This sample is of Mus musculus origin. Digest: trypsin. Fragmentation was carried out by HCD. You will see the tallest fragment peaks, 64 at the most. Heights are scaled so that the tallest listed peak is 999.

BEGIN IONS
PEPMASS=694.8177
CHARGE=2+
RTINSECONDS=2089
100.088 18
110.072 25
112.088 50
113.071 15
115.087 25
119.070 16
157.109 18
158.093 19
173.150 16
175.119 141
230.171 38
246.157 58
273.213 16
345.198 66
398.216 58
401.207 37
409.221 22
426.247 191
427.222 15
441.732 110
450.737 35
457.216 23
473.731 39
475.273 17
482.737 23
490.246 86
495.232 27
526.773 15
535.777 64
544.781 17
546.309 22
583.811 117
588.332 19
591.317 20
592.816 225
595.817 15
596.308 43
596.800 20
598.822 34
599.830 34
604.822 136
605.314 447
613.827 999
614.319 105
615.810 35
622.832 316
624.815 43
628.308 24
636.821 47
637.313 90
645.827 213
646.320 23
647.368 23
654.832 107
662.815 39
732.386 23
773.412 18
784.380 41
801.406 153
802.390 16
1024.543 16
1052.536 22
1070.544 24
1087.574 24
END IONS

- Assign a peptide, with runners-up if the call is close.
    (+229.16)-DSRSGS(+79.97)PM(+15.99)AR - 98%

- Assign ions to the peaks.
  112.088 imm. R-NH3, 157.109 y(1)-H2O, 158.093 y(1)-NH3, 175.119 y(1), 230.171 tag ion, 246.157 y(2), 345.198 b(1), 401.207 b(6)-H3PO4^2, 426.247 y(4)-CH4SO, 473.731 y(9)-H3PO4^2, 490.246 y(4), 588.332 b(3), 645.827 precursor-H3PO4^2, 662.815 precursor-CH4SO^2, 732.386 b(5), 801.406 b(6)-H3PO4

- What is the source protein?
  Myelin basic protein (Mbp, P04370), residues 240 to 249.

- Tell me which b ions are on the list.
  b1, b3 and b5.